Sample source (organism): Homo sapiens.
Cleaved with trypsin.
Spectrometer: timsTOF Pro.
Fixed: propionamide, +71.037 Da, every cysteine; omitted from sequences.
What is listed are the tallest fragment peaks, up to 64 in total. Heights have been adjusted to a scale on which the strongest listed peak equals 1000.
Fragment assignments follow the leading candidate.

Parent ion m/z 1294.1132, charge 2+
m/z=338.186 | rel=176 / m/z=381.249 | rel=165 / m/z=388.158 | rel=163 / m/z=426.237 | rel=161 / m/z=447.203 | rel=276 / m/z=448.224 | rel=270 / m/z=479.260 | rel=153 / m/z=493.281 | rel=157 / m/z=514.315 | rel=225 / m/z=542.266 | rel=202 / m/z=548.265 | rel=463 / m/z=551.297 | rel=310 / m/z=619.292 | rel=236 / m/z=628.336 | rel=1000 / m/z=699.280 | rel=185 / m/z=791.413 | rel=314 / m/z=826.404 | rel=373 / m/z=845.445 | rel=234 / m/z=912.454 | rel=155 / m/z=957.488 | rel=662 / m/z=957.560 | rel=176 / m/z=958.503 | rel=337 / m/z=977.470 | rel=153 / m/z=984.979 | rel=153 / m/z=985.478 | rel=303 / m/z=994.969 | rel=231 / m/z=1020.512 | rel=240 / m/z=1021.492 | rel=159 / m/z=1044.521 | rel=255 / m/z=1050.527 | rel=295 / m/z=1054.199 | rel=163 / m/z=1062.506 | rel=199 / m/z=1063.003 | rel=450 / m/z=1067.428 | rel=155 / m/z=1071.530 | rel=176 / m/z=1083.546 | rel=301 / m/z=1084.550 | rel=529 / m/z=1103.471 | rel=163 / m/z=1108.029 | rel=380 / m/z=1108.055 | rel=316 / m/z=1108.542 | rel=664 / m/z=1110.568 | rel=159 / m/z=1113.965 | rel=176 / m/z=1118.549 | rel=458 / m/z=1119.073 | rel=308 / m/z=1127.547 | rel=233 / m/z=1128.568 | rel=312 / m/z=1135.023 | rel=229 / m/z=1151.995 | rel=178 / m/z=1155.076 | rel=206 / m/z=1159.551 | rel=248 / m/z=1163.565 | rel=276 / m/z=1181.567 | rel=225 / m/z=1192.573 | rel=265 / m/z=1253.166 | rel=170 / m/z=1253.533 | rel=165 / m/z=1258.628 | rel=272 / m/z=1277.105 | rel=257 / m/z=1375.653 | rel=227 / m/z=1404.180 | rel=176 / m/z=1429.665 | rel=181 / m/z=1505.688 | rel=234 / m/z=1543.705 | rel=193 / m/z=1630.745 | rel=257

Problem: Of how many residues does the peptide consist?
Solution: The peptide is 25 residues long.

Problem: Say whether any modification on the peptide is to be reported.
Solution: No, nothing to report.

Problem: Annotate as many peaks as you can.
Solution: 447.203 [y4], 548.265 [y5 +T], 619.292 [y6 +A], 957.488 [y9 +PQL], 1044.521 [y10 +S], 1159.551 [y11 +D], 1258.628 [y12 +V], 338.186 [b3 +HLS], 551.297 [b5 +NV], 826.404 [b8 +SST], 1083.546 [b11 +GSI], 1543.705 [b15], 1630.745 [b16 +S], 984.979 [b19(2+) +PQL], 1127.547 [b22(2+) +ATL], 1181.567 [b12-NH3], 1062.506 [b21-NH3(2+)], 1118.549 [b22-H2O(2+)], 426.237 [internal SPQL], 985.478 [b19(2+)+i], 1063.003 [b21-NH3(2+)+i]

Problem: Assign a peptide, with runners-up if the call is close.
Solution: HLSNVSSTGSIDMVDSPQLATLADE (secure)

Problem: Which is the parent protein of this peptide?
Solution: Microtubule-associated protein tau (MAPT, P10636), residues 724 to 748.